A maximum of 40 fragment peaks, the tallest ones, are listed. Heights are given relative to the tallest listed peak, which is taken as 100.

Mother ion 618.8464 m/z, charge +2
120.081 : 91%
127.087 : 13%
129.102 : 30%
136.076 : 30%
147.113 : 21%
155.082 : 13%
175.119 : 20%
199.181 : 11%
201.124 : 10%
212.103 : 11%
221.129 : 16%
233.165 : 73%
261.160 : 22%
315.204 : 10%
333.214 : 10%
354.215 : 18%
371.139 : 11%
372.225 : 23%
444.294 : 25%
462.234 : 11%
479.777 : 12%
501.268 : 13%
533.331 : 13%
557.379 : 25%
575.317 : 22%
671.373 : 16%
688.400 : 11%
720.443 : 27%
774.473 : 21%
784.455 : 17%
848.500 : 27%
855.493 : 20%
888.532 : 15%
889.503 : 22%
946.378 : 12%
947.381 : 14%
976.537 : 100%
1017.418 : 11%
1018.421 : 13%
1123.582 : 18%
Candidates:
1. GPGGLAIAVEGPAK: 0.90
Modified residues: none
Theoretical neutral mass: 1235.6874 Da
Precursor mass error: -7.4 ppm
Matched intensity: 24%
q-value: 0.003
Observed mass: 1235.678 Da
Ion assignments: 127.087 [a2], 129.102 [y1-H2O], 147.113 [y1], 155.082 [b2], 201.124 [y2-NH3], 212.103 [b3], 315.204 [y3], 354.215 [y4-H2O], 372.225 [y4], 501.268 [y5], 671.373 [y7], 784.455 [y8], 855.493 [y9]

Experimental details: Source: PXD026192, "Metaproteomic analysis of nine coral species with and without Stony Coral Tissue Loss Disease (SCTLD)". Recorded for this sample: organism: Dichocoenia stokesii; material: coral nubbin (tissue with skeleton). Digested with trypsin. The data come from Orbitrap Fusion Lumos.